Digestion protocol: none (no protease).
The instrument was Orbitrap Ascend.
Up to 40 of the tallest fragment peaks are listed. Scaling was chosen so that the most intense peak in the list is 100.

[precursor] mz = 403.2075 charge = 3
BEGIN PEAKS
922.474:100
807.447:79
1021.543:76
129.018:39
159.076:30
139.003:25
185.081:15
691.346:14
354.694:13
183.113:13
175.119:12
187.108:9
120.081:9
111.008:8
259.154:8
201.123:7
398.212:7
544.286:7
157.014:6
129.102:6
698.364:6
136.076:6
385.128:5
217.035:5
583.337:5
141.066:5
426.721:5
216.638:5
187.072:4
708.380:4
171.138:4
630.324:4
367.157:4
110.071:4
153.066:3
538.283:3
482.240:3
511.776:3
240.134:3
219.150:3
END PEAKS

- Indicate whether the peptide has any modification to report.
  Negative.

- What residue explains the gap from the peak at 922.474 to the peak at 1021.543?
  Peak-to-peak difference 99.069; matches valine (V), residue mass 99.068.

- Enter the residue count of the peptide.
  The peptide has 10 residues.

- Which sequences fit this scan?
  DAVDVFETRR
Est. probability: 99%

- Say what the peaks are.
  175.119 (y1) | 216.638 (y3(2+)) | 708.380 (y5) | 354.694 (y5(2+)) | 807.447 (y6) | 922.474 (y7) | 1021.543 (y8) | 187.072 (b2) | 544.286 (y4-17) | 538.283 (y9-17(2+)) | 159.076 (a2) | 120.081 (F immonium)

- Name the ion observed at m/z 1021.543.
  The ion y8 gives the peak at m/z 1021.543; it corresponds to the last 8 residues (VDVFETRR), charge 1+.

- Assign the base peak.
  Peak at m/z 922.474, assigned y7: the last 7 residues (DVFETRR), charge 1+.

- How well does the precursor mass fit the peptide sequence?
  With a calculated m/z of 403.2070, the error comes to +1.1 ppm.